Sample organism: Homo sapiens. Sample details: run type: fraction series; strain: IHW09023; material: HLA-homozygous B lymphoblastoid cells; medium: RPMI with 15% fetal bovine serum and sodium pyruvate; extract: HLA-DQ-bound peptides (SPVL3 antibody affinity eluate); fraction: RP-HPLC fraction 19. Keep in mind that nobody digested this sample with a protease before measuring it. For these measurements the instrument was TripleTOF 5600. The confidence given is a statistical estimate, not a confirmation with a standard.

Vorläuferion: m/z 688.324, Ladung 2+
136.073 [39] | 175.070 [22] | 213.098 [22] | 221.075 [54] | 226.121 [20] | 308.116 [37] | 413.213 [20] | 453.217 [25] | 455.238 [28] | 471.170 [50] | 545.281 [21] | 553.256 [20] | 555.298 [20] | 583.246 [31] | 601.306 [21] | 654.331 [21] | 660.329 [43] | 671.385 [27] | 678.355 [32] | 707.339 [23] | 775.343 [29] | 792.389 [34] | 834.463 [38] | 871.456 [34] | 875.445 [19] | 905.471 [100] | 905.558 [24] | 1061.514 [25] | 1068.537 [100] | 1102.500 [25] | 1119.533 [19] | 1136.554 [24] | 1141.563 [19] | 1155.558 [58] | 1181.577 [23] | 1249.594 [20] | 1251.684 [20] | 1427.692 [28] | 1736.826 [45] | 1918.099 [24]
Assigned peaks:
| m/z | ion |
|---|---|
| 221.075 | y2 |
| 308.116 | y3 |
| 471.170 | y4 |
| 1141.563 | y10 |
| 678.355 | b6 |
| 792.389 | b7 |
| 905.471 | b8 |
| 1068.537 | b9 |
| 1155.558 | b10 |
| 660.329 | b6-H2O |
| 775.343 | b7-NH3 |
| 175.070 | internal SS |
| 136.073 | imm(Y) |
Leading candidate: FSSKLDNIYSSD
Posterior probability: 99%
Also possible: -
Modified residues: none
Intensity explained: 48%
Backbone bonds with an ion: 6 of 11
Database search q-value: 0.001
From protein: Apolipoprotein B-100 (APOB, P04114)
Taxon: Homo sapiens
Order not shown by the fragments: F1-S2, S3-D6, S11-D12